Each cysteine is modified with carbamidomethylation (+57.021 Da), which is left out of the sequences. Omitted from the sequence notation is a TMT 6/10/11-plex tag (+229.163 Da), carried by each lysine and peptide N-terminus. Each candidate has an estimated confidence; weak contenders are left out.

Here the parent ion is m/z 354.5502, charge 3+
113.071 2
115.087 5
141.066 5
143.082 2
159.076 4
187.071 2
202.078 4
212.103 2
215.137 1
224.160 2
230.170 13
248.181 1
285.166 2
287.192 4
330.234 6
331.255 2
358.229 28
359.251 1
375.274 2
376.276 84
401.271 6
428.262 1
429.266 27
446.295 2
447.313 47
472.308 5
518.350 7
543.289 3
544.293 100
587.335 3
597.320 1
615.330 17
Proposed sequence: GAADAAK
Assignment confidence: high
PTMs: only the fixed ones; Precursor mass error: +0.5 ppm; Explained intensity: 92%; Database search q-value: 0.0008; Precursor neutral mass: 1060.629 Da; Residues the ladder does not order: none
Assigned peaks: 376.276 -> y1; 447.313 -> y2; 224.160 -> y2²⁺; 518.350 -> y3; 287.192 -> b1; 358.229 -> b2; 429.266 -> b3; 544.293 -> b4; 615.330 -> b5; 359.251 -> y1-NH3; 597.320 -> b5-H2O; 330.234 -> a2; 401.271 -> a3; 587.335 -> a5; 115.087 -> int. AA-CO; 143.082 -> int. AA; 159.076 -> int. AD-CO; 187.071 -> int. AD; 230.170 -> intact tag

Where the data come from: Sample source (organism): Chryseobacterium sp. P567. The sample: strain: WX1; material: cells; time: 24 h; medium: doxycycline degradation medium. Protease for the digest: trypsin. Tandem mass spectra were obtained on Orbitrap Exploris 480 by means of HCD fragmentation.